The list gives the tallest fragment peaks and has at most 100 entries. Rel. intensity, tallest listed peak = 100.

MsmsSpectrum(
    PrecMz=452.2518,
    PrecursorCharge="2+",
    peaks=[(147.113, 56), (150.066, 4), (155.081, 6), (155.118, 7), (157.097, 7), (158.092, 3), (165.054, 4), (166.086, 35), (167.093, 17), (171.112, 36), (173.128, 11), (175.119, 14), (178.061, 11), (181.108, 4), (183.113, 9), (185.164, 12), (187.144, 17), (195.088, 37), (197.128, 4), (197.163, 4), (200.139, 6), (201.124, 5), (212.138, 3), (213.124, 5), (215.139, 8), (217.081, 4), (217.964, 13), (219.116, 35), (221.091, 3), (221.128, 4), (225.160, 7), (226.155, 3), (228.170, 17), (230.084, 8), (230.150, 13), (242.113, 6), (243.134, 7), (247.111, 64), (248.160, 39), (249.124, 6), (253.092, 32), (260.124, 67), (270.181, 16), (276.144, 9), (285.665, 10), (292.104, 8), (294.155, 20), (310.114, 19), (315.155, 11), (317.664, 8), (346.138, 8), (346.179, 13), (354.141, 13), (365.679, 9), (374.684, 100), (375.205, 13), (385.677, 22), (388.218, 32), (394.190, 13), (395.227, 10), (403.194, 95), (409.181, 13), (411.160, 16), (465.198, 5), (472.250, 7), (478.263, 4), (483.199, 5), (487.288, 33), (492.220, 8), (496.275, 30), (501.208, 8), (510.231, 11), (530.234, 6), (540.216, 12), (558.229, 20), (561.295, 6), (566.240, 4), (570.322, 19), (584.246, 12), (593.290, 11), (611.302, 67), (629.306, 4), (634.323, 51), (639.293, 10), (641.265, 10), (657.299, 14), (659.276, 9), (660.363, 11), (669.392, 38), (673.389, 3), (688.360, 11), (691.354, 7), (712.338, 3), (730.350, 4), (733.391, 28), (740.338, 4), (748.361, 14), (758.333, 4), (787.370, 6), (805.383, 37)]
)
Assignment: GLVM[Oxidation]VKPGS (near certain, 99%)
Modifications: oxidation on M4
Molecular formula: C39H70N10O12S
Theoretical neutral mass: 902.4895 Da
Mass error: -0.5 ppm
Bond coverage: 5 of 8
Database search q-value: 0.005
Source protein: Elongation factor Tu, mitochondrial (TUFM, P49411)
Location: 340-348
Specificity: one end was not made by the enzyme
Residues whose order the peaks leave open: G1-L2, P7-S9
Assignments: 260.124 is y3 | 388.218 is y4 | 487.288 is y5 | 634.323 is y6 | 317.664 is y6^2 | 733.391 is y7 | 171.112 is b2 | 270.181 is b3 | 242.113 is y3-H2O | 570.322 is y6-CH4SO | 285.665 is y6-CH4SO^2 | 669.392 is y7-CH4SO

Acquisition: Taxonomy: Homo sapiens. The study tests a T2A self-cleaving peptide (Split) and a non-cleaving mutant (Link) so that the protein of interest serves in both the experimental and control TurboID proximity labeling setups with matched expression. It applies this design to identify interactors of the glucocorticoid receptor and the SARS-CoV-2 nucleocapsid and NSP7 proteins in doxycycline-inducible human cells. Digestion protease: trypsin. Recorded on Q Exactive HF. Note that fragments of known charge are reported as if singly charged.